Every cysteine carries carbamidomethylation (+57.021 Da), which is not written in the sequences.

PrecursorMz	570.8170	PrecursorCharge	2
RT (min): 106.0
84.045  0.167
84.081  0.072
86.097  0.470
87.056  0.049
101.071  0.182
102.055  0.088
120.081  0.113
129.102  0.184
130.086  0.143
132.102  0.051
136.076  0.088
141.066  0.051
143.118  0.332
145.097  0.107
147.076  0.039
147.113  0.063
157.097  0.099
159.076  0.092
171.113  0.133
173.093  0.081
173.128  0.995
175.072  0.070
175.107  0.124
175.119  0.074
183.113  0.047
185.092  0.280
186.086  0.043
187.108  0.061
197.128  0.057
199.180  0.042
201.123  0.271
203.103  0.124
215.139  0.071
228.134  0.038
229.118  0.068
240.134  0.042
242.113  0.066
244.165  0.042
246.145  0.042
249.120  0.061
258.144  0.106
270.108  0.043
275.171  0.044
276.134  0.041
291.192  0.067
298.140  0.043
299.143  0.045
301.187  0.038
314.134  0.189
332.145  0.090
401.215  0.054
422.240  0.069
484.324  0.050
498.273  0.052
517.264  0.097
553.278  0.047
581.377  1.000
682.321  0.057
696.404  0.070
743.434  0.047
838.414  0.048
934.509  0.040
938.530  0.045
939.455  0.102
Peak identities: {"y5": 581.377, "immonium L/I": 86.097, "b2-H2O": 185.092, "b3-H2O": 314.134, "immonium E-H2O": 84.045, "b2": 203.103, "a2": 175.107, "b3": 332.145, "immonium E": 102.055, "y1": 175.119, "y6": 696.404, "y5++": 291.192, "y4": 484.324, "y8": 938.530}
ID: TTEIDPPLVR
ID confidence: very high, 99%
Other candidates: none
Mods: none
Elemental formula: C50H85N13O17
Calculated monoisotopic mass: 1139.6186 Da
Explained intensity: 37%
Cleavages seen: 6 of 9
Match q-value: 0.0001
Neutral mass: 1139.619 Da
Order not fixed by the main ion series: P7-V9

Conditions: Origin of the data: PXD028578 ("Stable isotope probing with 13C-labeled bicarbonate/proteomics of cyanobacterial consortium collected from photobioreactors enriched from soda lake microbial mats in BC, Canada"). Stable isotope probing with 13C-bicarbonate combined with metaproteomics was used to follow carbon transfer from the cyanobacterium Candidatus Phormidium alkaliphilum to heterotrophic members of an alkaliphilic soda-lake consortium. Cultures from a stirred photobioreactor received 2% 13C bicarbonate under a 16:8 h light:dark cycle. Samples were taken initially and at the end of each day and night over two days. Sample details: organism: cyanobacterial consortium (Candidatus Phormidium alkaliphilum with heterotrophic bacteria); material: cell pellet; treatment: 13C-bicarbonate (2% 13C); setting: stirred photobioreactor, 16:8 h light:dark. Enzymatic digestion was performed using trypsin. Setup: Q Exactive, HCD.